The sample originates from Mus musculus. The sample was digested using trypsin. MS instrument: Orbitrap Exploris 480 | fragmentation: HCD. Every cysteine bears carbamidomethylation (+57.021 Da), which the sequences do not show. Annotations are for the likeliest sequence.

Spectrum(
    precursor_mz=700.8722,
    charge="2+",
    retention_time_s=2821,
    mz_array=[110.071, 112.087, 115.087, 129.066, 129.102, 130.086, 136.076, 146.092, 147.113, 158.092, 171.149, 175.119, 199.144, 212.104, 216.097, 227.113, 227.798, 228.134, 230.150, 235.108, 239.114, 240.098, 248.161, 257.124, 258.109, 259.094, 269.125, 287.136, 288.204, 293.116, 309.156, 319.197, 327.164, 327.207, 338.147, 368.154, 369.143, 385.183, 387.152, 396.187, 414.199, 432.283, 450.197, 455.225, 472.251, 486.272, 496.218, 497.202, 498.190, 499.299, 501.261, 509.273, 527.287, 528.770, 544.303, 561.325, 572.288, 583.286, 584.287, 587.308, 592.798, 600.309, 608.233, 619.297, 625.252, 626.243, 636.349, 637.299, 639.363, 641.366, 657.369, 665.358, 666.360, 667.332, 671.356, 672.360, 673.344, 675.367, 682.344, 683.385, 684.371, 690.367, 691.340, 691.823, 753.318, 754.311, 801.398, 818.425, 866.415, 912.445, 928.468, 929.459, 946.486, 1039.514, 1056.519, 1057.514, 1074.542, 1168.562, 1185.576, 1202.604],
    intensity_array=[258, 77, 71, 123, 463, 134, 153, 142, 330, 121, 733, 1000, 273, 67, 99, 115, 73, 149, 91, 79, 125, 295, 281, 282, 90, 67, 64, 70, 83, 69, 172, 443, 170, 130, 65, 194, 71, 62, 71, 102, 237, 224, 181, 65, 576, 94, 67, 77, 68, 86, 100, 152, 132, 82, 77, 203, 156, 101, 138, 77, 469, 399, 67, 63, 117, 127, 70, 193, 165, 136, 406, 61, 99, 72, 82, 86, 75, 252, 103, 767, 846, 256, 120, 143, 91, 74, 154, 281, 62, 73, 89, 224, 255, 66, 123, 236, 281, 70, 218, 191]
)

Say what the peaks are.
129.102 = y1-H2O+, 130.086 = y1-NH3+, 147.113 = y1+, 171.149 = a2+, 199.144 = b2+, 230.150 = y2-H2O+, 248.161 = y2+, 319.197 = y3+, 327.207 = b3+, 369.143 = int. QEE-H2O, 385.183 = int. QQQ, 387.152 = int. QEE, 432.283 = y4+, 528.770 = y9-H2O++, 544.303 = y5-NH3+, 561.325 = y5+, 592.798 = y10-H2O++, 672.360 = y6-H2O+, 673.344 = y6-NH3+, 690.367 = y6+, 801.398 = y7-NH3+, 818.425 = y7+, 928.468 = y8-H2O+, 929.459 = y8-NH3+, 946.486 = y8+, 1056.519 = y9-H2O+, 1057.514 = y9-NH3+, 1074.542 = y9+, 1185.576 = y10-NH3+, 1202.604 = y10+

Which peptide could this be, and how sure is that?
VVQQQQEEIATK
Probability: 99%

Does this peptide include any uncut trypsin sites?
Count: 0.

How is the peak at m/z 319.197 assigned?
m/z 319.197 is due to y3+, that is, the last 3 residues (ATK), charge 1+.

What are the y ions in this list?
y1, y2, y3, y4, y5, y6, y7, y8, y9 and y10.